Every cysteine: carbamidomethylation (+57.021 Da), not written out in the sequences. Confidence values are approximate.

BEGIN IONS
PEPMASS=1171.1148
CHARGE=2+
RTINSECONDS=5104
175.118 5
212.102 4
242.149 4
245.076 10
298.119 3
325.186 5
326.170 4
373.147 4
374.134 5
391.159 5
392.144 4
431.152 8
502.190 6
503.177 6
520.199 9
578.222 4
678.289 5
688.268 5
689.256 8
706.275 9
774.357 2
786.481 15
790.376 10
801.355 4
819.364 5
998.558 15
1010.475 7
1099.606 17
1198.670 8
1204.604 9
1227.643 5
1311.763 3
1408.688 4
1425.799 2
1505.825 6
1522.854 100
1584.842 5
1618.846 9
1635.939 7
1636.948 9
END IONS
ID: QFDEWIPNLVTPDNLLVTAR, very strong, 99%
Share of listed intensity explained: 82% | Backbone bonds with an ion: 11 of 19 | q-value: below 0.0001 | Observed mass: 2340.215 Da
Fragment assignments:
175.118: y1
212.102: internal-PN
245.076: internal-DE
325.186: internal-IPN
373.147: b3-H2O
374.134: b3-NH3
391.159: b3
392.144: internal-FDE
431.152: internal-DEW
502.190: b4-H2O
503.177: b4-NH3
520.199: b4
578.222: internal-FDEW
678.289: a5
688.268: b5-H2O
689.256: b5-NH3
706.275: b5
786.481: y7
801.355: b6-H2O
819.364: b6
998.558: y9
1099.606: y10
1198.670: y11
1311.763: y12
1425.799: y13
1505.825: y14-NH3
1522.854: y14
1635.939: y15
1636.948: y15 iso1

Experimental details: Source species: Phaeodactylum tricornutum. Conditions of this sample: material: cells. The sample was digested using trypsin. The mass spectrometer was Q Exactive Plus.